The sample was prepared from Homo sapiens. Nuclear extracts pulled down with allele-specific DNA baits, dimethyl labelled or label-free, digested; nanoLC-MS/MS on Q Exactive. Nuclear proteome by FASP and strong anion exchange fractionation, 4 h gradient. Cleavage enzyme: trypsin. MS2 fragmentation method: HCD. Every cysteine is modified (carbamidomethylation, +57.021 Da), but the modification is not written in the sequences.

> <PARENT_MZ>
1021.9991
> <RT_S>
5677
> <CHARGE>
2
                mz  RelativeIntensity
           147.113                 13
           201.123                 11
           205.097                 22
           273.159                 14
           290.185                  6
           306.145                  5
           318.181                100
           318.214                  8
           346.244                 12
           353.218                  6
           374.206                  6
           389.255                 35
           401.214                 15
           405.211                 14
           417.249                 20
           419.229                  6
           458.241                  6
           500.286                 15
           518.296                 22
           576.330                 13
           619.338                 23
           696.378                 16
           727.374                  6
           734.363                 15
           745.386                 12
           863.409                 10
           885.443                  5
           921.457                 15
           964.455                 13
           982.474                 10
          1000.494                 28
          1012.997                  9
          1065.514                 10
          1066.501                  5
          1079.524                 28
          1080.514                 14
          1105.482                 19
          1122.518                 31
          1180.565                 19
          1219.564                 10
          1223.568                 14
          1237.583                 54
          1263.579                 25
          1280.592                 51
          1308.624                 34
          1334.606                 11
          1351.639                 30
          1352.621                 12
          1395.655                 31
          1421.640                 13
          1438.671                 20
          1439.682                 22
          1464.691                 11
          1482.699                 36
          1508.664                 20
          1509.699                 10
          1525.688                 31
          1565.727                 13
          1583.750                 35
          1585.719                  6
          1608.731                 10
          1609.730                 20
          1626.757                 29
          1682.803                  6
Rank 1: FGIVTSSAGTGTTEDTEAK[+43.0058]K (0.99)
Mods: carbamylation on K19 | Elemental formula: C85H139N23O35 | Calculated mass: 2041.9804 Da | Matched intensity: 63% | Backbone bonds with an ion: 18 of 19 | Species: Homo sapiens | Neutral mass: 2041.984 Da
Fragment assignments: 147.113 y1, 318.214 y2, 389.255 y3, 619.338 y5, 734.363 y6, 863.409 y7, 964.455 y8, 1065.514 y9, 1122.518 y10, 1223.568 y11, 1280.592 y12, 1351.639 y13, 1438.671 y14, 1626.757 y16, 205.097 b2, 318.181 b3, 417.249 b4, 518.296 b5, 921.457 b10, 1079.524 b12, 1180.565 b13, 1525.688 b16, 1105.482 y10-17, 1263.579 y12-17, 1334.606 y13-17, 1421.640 y14-17, 1508.664 y15-17, 1608.731 y16-18, 1609.730 y16-17, 500.286 b5-18, 745.386 b8-18, 290.185 a3, 1012.997 prec-18^2, 201.123 int VT, 1439.682 y14 M+1